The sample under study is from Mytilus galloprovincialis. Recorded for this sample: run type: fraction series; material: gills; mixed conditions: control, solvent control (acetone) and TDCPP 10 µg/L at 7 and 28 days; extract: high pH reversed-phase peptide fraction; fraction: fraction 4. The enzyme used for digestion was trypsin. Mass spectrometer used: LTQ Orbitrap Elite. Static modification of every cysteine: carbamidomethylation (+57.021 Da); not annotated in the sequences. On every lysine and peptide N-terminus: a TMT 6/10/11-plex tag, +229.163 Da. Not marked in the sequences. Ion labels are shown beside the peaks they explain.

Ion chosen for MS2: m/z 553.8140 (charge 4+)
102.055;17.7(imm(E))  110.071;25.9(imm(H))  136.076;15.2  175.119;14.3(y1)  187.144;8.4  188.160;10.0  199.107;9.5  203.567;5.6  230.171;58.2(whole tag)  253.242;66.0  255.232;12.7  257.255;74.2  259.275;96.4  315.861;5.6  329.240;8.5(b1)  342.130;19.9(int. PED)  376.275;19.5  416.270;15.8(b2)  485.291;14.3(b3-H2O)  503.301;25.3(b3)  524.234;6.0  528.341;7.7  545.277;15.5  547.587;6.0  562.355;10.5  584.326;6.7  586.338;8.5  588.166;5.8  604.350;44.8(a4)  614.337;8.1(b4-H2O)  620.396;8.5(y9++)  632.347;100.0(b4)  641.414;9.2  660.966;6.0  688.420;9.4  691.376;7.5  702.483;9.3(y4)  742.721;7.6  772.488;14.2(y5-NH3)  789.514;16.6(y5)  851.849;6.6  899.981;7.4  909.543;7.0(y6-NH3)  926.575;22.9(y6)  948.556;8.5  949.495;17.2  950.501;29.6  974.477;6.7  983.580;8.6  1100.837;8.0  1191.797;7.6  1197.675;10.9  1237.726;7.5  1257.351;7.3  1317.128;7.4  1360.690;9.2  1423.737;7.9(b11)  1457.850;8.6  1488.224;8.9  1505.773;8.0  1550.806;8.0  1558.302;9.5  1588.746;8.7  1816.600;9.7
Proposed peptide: VSSEPEDVTIHSGLKR (confident)
Modifications: only the fixed ones
Theoretical neutral mass: 2211.2265 Da
Mass error: +0.2 ppm
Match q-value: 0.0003
Species: Mytilus galloprovincialis
Observed mass: 2211.227 Da
Residues the ladder does not order: P5-D7, V8-I10, G13-K15